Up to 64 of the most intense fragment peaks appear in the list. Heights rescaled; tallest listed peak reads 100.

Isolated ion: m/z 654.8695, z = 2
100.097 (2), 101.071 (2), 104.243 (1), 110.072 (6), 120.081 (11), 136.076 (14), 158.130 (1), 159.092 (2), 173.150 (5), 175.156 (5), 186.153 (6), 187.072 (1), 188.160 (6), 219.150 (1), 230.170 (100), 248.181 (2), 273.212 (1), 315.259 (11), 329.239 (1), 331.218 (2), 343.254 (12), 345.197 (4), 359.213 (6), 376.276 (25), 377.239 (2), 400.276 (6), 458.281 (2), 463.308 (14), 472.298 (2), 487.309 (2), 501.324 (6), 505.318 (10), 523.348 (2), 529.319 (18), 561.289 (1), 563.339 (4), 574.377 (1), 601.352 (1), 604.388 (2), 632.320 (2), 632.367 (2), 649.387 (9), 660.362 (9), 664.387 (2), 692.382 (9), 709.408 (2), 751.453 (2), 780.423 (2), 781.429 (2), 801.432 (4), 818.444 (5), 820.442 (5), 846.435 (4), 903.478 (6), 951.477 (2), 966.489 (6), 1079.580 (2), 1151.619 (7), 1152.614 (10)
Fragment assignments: 376.28 = y1 +K[+229.1629], 463.31 = y2 +S, 649.39 = y3 +W, 780.42 = y4 +M, 966.49 = y6 +GE, 343.25 = b1 +[+229.1629]-L, 400.28 = b2 +G, 529.32 = b3 +E, 660.36 = b4 +M, 846.44 = b5 +W, 315.26 = a1, 501.32 = a3, 632.37 = a4, 818.44 = a5, 159.09 = Imm-W, 230.17 = intact tag, 781.43 = y4 13C
Candidate: [+229.1629]-LGEMWSK[+229.1629]
Estimated confidence: near certain, 99%
Other contenders: n/a
Chemical formula: C54[13C]8H99N11[15N]2O15S
Monoisotopic mass: 1307.7313 Da
Mass error: -5.3 ppm
Backbone bonds with an ion: 6 of 6
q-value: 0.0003
From protein: High mobility group protein B2 (hmgb2a, A0A8M1N808)
Residues: 129-135
Protein's organism: Danio rerio

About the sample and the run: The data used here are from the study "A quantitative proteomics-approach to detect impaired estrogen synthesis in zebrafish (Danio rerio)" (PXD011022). Organism(s): Danio rerio. Recorded for this sample: material: testis; time: 21 days exposure. Digestion protease: trypsin. MS instrument: Q Exactive.